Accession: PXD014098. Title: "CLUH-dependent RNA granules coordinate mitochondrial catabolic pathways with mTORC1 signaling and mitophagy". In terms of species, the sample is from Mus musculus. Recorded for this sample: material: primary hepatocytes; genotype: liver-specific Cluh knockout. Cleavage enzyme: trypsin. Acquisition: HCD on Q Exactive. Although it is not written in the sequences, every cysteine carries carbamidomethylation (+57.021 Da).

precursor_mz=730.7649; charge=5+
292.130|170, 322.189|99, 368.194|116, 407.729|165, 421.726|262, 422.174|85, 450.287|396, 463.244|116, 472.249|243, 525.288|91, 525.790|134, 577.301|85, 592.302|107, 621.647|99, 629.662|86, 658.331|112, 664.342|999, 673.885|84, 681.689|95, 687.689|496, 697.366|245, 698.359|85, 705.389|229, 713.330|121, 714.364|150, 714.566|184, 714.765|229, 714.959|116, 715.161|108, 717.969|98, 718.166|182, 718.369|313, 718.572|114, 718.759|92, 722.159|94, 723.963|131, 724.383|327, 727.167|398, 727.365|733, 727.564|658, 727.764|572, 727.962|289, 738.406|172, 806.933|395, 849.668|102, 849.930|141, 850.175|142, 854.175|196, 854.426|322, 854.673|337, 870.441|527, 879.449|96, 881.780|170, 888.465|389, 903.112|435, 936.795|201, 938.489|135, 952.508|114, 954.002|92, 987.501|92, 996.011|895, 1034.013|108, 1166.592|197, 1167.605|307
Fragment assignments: 954.002 y17++, 1034.013 y18++, 903.112 y24+++, 936.795 y25+++, 592.302 b5, 705.389 b6, 421.726 b7++, 472.249 b8++, 463.244 b8-H2O++, 717.969 parent-CH4SO^5, 727.167 parent-H2O^5, 727.365 parent-NH3^5, 718.166 parent-CH4SO^5 iso1, 718.369 parent-CH4SO^5 iso2, 718.572 parent-CH4SO^5 iso3, 727.564 parent-NH3^5 iso1, 727.764 parent-NH3^5 iso2, 727.962 parent-NH3^5 iso3
Proposed peptides:
* HVHAFIHTPTGTHFCEVEQM(ox)RNGPPVIHSGIK (60%)
Neutral mass: 3648.788 Da